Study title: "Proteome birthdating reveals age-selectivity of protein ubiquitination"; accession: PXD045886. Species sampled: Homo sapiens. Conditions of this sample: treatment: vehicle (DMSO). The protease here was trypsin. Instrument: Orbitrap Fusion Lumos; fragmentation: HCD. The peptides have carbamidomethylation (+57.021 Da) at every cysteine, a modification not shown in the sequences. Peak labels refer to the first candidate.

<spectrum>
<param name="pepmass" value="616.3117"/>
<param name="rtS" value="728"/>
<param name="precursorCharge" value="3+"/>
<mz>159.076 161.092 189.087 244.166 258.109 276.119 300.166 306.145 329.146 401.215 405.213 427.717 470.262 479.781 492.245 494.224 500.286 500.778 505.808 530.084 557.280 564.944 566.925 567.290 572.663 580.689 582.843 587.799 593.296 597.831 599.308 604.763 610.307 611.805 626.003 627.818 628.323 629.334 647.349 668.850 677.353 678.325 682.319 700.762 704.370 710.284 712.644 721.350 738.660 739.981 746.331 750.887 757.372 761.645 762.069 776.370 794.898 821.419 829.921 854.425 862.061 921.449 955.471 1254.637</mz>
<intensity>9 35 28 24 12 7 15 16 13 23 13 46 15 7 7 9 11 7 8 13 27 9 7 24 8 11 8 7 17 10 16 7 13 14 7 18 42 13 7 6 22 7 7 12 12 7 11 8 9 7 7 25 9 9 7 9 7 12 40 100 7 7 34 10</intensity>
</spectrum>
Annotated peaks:
244.166,y2 +PK
470.262,y4 +PE
757.372,y7 +EAS
854.425,y8 +P
427.717,y8++
955.471,y9 +T
599.308,y10++ +K(gg)
1254.637,y11 +G
627.818,y11++
677.353,y12++ +V
750.887,y13++ +F
829.921,y15++ +SA
189.087,b2 +TS
276.119,b3 +S
494.224,b5 +AF
593.296,b6 +V
610.307,b11++
258.109,b3-H2O
329.146,b4-H2O
161.092,a2
159.076,int SA
300.166,int GK(gg)
306.145,int SAF
401.215,int GK(gg)T
405.213,int SAFV
500.286,int VGK(gg)T
Best match: TSSAFVGK(gg)TPEASPEPK (0.99)
Modifications: a diglycine remnant of ubiquitin on K8
Error: +1.3 ppm
Matched intensity: 60%
Backbone bonds with an ion: 12 of 16
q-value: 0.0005
Taxon: Homo sapiens